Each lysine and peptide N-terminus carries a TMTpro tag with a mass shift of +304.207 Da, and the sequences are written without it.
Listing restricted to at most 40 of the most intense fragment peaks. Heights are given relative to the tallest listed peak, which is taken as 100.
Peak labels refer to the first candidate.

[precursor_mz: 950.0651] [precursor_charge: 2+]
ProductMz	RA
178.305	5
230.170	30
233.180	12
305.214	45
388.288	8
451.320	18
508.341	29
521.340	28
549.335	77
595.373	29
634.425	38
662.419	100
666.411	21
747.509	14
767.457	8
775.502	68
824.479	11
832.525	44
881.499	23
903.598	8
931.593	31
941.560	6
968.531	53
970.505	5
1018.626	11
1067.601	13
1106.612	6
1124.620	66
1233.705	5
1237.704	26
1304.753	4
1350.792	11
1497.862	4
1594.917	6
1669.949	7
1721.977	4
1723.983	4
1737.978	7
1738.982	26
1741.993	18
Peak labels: 451.320: y1 +K, 508.341: y2 +G, 595.373: y3 +S, 666.411: y4 +A, 767.457: y5 +T, 824.479: y6 +G, 881.499: y7 +G, 968.531: y8 +S, 1067.601: y9 +V, 1124.620: y10 +G, 1237.704: y11 +I, 1350.792: y12 +L, 1497.862: y13 +F, 549.335: b2 +PF, 662.419: b3 +L, 775.502: b4 +I, 832.525: b5 +G, 931.593: b6 +V, 1018.626: b7 +S, 1233.705: b10 +GGT, 1304.753: b11 +A, 1106.612: y10-H2O, 521.340: a2, 634.425: a3, 747.509: a4, 903.598: a6, 305.214: tag ion
Possible sequences:
- PFLIGVSGGTASGK [99%]
Theoretical neutral mass: 1898.1122 Da
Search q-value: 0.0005
Observed mass: 1898.116 Da

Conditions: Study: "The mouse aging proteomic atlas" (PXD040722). Taxonomy: Mus musculus. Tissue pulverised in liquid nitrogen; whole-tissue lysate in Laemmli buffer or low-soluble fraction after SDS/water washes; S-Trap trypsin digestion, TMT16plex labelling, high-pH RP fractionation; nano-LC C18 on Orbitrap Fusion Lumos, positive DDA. Recorded for this sample: strain: C57BL/6J; genotype: wild type; mixed in run: ages 6, 15, 24 and 30 months. Protease: trypsin. Spectrometer: Orbitrap Fusion Lumos.